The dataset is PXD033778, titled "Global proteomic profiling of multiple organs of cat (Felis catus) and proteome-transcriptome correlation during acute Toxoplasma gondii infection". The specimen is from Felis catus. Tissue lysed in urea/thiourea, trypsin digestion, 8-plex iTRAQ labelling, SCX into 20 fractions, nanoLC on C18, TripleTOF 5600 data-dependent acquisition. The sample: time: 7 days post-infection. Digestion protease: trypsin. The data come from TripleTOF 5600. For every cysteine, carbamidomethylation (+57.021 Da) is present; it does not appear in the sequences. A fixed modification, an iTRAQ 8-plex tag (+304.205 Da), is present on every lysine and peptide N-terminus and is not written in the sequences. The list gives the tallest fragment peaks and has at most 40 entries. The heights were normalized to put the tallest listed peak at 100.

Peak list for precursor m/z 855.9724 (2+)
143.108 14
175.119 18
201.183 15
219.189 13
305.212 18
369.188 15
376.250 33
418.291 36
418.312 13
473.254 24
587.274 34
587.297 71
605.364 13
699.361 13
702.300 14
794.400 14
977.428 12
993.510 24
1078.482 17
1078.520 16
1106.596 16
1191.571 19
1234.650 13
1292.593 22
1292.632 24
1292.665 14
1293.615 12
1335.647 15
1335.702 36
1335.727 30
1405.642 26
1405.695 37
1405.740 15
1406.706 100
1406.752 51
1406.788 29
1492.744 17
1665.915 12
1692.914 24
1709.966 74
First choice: ATQLAQGLGYTGAR [fairly high]
PTMs: only the fixed ones | Chemical formula: C67[13C]7H123N22[15N]O23 | Precursor error: -3.8 ppm | Matched intensity: 16% | Cleavages seen: 5 of 13 | Taxon: Felis catus
Marked peaks: 175.119 y1; 305.212 intact tag; 376.250 b1; 993.510 y10; 1106.596 y11; 1234.650 y12; 1335.702 y13